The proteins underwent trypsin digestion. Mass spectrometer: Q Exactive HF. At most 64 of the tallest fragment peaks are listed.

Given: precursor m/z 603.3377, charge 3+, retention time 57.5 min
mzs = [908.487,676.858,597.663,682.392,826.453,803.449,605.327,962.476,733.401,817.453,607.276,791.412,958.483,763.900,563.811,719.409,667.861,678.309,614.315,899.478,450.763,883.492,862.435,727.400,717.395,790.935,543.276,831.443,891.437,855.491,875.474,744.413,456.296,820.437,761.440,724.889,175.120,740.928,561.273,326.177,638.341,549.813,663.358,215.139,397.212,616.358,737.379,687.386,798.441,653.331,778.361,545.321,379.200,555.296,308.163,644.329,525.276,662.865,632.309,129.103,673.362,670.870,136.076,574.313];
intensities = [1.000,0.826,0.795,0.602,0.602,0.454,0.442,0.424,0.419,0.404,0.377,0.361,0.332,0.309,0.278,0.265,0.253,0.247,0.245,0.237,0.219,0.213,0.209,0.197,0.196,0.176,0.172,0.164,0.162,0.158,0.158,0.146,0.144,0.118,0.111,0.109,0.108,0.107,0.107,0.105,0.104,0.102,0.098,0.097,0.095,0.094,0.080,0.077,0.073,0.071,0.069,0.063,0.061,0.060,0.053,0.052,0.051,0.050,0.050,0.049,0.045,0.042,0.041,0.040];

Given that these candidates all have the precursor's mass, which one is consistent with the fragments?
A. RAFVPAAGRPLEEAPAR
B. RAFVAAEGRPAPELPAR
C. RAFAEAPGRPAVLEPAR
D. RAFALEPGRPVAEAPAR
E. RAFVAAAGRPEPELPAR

The answer is RAFVAAAGRPEPELPAR, option E.

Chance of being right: 99%
Matched peaks:
175.12: y1+
456.30: y4+
682.39: y6+
908.49: y8+
667.86: y13++
717.40: y14++
790.94: y15++
826.45: y16++
545.32: b5+
616.36: b6+
687.39: b7+
744.41: b8+
450.76: b9++
563.81: b11++
676.86: b13++
733.40: b14++
817.45: b16++
397.21: y7-H2O++
727.40: b8-NH3+
883.49: b9-NH3+
555.30: b11-NH3++
724.89: b14-NH3++
597.66: precursor-NH3+++